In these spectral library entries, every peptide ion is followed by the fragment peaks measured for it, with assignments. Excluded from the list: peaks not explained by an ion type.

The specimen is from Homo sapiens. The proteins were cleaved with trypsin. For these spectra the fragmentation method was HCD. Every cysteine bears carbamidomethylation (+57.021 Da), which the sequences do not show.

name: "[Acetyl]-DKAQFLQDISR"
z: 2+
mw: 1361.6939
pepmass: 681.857
mz: [120.081, 175.120, 200.104, 244.094, 262.152, 268.131, 269.115, 286.142, 339.169, 357.180, 375.237, 490.266, 504.245, 600.311, 601.299, 618.321, 731.411, 878.480, 988.525, 989.518, 1006.537, 1077.570]
intensity: [5, 11, 8, 4, 18, 6, 9, 92, 9, 66, 51, 27, 5, 11, 8, 33, 63, 100, 7, 38, 45, 74]
annotation: ["imm. F", "y1", "AQ internal", "QD internal", "y2", "b2-H2O", "b2-NH3", "b2", "b3-H2O", "b3", "y3", "y4", "FLQD internal", "y5-H2O", "y5-NH3", "y5", "y6", "y7", "y8-H2O", "y8-NH3", "y8", "y9"]
Chance of being right: 99%